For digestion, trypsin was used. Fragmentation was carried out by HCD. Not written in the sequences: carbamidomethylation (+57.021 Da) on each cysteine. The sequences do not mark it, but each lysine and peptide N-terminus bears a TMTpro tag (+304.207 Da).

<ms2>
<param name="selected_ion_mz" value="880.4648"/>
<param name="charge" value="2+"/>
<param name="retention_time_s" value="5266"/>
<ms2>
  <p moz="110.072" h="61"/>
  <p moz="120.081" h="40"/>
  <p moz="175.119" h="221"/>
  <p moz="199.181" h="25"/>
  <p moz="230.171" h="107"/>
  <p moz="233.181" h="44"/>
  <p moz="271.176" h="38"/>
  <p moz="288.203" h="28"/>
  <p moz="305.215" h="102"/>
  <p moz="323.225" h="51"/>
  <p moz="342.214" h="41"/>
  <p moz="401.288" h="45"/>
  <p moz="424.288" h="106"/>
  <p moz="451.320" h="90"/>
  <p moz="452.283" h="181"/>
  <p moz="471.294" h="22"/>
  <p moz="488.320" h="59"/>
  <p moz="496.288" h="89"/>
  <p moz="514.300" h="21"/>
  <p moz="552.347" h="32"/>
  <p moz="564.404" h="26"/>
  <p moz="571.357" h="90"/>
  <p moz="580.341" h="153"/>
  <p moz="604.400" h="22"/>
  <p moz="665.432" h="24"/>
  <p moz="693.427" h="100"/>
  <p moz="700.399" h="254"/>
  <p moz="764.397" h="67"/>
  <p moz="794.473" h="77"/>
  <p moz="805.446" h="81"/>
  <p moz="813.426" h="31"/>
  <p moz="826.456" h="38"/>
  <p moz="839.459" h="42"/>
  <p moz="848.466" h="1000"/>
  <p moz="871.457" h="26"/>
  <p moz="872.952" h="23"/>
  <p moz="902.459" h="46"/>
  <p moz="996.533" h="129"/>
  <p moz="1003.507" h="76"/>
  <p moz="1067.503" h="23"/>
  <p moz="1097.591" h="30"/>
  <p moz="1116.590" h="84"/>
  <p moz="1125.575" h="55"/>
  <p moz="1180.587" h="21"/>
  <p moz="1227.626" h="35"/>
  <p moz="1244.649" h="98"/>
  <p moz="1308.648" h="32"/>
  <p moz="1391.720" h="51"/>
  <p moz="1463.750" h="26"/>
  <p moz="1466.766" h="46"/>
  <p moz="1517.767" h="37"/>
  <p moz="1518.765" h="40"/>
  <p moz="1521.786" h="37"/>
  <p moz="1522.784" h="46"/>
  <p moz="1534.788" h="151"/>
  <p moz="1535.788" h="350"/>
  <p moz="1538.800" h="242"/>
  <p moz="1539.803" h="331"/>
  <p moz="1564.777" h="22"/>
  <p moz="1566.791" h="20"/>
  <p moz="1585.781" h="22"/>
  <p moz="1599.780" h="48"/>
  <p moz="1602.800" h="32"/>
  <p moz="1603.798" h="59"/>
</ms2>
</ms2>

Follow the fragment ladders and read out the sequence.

Precursor record: m/z 880.4648 | charge 2+ | neutral mass 1758.915 Da.

Reading from the C-terminal end, the y series starts at water plus a proton (19.018):
y1 175.119: +156.101 = R
y2 288.203: +113.084 = L/I
y3 401.288: +113.085 = L/I
y4 488.320: +87.032 = S
y6 764.397: +276.077 = a mass that would fit E + M(+15.99)
y? 1067.503: +303.106 = a stretch of undetermined residues
y? 1180.587: +113.084 = L/I
y? 1308.648: +128.061 = Q
From the last y ion to the intact peptide (MH+): 451.27 = F with the terminal +304.21

b series, read from the N-terminus, beginning at a proton (1.007):
b1 452.283: +451.276 = F with the terminal +304.21
b2 580.341: +128.058 = Q
b3 693.427: +113.086 = L/I
b4 794.473: +101.046 = T
b6 996.533: +202.060 = a mass that would fit A + M, or D + S
b7 1125.575: +129.042 = E

Between the cleavages of b 1125.575 and y 488.320, by the precursor mass: 147.03 = M(+15.99)

So far the sequence reads FQLT(202.060 Da)EM(ox)SLLR, with masses in place of the unread parts. Each L may be isoleucine.

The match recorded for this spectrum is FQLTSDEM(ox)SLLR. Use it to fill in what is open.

202.060 Da is SD, whose residues add up to 202.059.
Calculated mass 1758.915 Da; observed 1758.915 Da.

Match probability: 99%
Explained peaks:
y1 175.119
y2 288.203
y3 401.288
y4 488.320
y6 764.397
y9 1067.503
y10 1180.587
y11 1308.648
b1 452.283
b2 580.341
b3 693.427
b4 794.473
b6 996.533
b7 1125.575
y2-17 271.176
y4-17 471.294
y5-64 571.357
y6-64 700.399
y8-64 902.459
y9-64 1003.507
y10-64 1116.590
y11-64 1244.649
a1 424.288
a2 552.347
a3 665.432
precursor-64(2+) 848.466
precursor-18(2+) 871.457
imm(F) 120.081
whole tag 305.215